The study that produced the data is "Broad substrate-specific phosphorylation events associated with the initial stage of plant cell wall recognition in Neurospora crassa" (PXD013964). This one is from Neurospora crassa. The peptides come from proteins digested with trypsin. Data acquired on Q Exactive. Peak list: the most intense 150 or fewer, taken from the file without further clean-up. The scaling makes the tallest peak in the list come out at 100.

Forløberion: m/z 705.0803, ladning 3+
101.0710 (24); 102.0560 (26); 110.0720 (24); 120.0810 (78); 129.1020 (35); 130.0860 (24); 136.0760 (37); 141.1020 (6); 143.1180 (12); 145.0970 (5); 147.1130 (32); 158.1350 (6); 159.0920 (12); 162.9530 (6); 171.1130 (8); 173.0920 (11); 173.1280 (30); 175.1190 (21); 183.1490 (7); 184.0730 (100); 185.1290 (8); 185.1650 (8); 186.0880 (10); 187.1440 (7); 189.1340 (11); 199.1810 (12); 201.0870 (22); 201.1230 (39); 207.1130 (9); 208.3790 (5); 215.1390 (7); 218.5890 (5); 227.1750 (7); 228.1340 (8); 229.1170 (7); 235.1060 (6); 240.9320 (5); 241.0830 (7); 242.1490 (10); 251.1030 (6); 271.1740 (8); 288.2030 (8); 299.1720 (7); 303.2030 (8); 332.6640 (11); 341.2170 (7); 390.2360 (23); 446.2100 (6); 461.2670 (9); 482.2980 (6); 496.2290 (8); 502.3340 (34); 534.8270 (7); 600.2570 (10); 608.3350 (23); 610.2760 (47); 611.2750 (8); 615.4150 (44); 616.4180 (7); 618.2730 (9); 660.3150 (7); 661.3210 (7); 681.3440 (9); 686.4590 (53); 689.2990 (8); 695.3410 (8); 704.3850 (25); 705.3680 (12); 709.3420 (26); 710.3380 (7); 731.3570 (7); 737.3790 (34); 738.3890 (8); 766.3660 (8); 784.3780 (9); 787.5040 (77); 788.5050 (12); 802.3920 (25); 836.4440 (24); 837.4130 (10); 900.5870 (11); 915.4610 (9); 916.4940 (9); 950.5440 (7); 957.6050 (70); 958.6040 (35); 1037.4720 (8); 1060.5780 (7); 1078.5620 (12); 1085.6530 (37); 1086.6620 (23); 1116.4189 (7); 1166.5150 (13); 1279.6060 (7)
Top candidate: ISSETAAAALLQGLTALTLVR[Methyl]
How sure: 0.85
Close rivals: other - 0.15
Chemical formula: C93H165N25O30; Monoisotopic mass: 2112.2154 Da; Precursor error: +1.7 ppm; Backbone bonds with an ion: 13 of 20; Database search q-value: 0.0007; Stretches of unproven order: I1-S2, S3-A7, T18-L19
Interpreted peaks: 787.50 (y7) | 957.61 (y9) | 686.46 (y6) | 615.42 (y5) | 201.12 (b2) | 1085.65 (y10) | 958.60 (y9 13C) | 502.33 (y4) | 173.13 (a2) | 102.06 (imm E) | 802.39 (b9) | 101.07 (imm Q) | 1086.66 (y10 13C) | 788.51 (y7 13C) | 189.13 (y1) | 900.59 (y8) | 784.38 (b9-H2O) | 288.20 (y2) | 271.17 (y2-NH3) | 616.42 (y5 13C) | 731.36 (b8) | 299.17 (internal-LQG) | 660.32 (b7) | 534.83 (y10-NH3^2+)